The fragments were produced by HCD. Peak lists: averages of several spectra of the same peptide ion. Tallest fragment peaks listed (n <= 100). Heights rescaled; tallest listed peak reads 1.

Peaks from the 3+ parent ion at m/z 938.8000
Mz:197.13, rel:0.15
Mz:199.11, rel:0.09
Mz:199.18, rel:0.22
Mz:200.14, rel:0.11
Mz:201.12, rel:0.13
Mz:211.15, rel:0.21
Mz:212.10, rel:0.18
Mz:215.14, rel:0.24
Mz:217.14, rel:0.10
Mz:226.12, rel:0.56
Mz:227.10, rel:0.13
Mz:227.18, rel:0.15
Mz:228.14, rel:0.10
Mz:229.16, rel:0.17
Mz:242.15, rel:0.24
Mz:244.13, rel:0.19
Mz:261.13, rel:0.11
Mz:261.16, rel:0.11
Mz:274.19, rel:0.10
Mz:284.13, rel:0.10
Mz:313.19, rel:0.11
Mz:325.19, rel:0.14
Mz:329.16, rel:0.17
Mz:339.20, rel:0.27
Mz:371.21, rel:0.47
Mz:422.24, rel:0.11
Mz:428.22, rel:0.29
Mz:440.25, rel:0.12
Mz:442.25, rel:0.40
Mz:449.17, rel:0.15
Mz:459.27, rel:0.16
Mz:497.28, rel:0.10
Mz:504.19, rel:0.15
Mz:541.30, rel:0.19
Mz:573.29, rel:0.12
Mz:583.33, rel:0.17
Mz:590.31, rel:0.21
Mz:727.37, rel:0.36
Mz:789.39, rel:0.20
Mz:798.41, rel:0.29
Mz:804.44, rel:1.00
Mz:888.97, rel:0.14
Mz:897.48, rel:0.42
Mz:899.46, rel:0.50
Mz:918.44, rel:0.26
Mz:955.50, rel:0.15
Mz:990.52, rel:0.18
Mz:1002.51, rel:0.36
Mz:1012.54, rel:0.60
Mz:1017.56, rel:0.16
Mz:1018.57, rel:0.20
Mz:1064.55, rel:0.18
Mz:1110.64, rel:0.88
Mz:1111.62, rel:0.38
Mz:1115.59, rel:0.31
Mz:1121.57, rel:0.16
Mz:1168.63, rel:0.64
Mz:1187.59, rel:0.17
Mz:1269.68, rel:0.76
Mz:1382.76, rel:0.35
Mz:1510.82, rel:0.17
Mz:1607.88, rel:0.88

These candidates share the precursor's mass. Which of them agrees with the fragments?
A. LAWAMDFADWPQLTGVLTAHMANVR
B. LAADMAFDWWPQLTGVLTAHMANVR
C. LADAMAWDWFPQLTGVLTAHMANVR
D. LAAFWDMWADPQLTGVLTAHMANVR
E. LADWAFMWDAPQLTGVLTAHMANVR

Answer A: LAWAMDFADWPQLTGVLTAHMANVR. Matched b and y ions: 20 for A, 18 for B, 16 for C, 16 for D and 16 for E.

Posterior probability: 99%
Assigned peaks: 274.19 [y2+ +VR], 459.27 [y4+ +AN], 590.31 [y5+ +M], 727.37 [y6+ +H], 798.41 [y7+ +A], 899.46 [y8+ +T], 1012.54 [y9+ +L], 1111.62 [y10+ +V], 1168.63 [y11+ +G], 1269.68 [y12+ +T], 1382.76 [y13+ +L], 1510.82 [y14+ +Q], 1607.88 [y15+ +P], 804.44 [y15++], 897.48 [y16++ +W], 990.52 [y18++ +AD], 1121.57 [y20++ +DF], 371.21 [b3+ +LAW], 442.25 [b4+ +A], 573.29 [b5+ +M], 888.97 [y16-NH3++], 197.13 [internal-LT-H2O], 215.14 [internal-LT], 226.12 [internal-PQ], 242.15 [internal-QL], 329.16 [internal-AWA], 339.20 [internal-PQL], 440.25 [internal-PQLT], 449.17 [internal-DFAD], 497.28 [internal-PQLTG], 504.19 [internal-WAMD]